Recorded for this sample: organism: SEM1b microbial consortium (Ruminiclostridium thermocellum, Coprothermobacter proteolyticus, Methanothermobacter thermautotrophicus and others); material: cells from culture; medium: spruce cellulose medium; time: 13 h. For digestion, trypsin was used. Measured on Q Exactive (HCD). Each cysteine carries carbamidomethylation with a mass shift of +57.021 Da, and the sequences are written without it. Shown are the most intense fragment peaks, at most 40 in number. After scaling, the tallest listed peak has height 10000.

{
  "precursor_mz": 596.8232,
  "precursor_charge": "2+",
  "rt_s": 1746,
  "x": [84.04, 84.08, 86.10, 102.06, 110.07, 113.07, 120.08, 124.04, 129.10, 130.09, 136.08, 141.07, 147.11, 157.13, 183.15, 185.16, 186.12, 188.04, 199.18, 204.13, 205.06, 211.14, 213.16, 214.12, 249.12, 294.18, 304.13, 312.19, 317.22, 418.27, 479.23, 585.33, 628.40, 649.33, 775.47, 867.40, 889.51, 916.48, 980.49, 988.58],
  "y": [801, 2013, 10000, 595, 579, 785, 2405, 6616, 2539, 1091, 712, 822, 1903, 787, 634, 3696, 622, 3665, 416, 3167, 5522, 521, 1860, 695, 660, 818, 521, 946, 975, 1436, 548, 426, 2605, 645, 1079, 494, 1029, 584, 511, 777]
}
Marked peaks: 147.11 [y1 +K], 204.13 [y2 +G], 317.22 [y3 +I], 418.27 [y4 +T], 628.40 [y6 +PI], 775.47 [y7 +F], 889.51 [y8 +N], 988.58 [y9 +V], 205.06 [b2 +GM(ox)], 304.13 [b3 +V], 129.10 [y1-18], 130.09 [y1-17], 186.12 [y2-18], 141.07 [b2-64], 183.15 [internal-PI-28], 211.14 [internal-PI], 214.12 [internal-VN], 294.18 [internal-PIT-18], 312.19 [internal-PIT], 84.08 [imm(K-17)], 86.10 [imm(L/I)], 120.08 [imm(F)]
Rank 1: GM(ox)VNFPITIGK, 99%
Elemental formula: C54H89N13O15S
Calculated mass: 1191.6322 Da
Matched intensity: 63%
Bond coverage: 8 of 10
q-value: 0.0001
Protein's organism: Acetivibrio thermocellus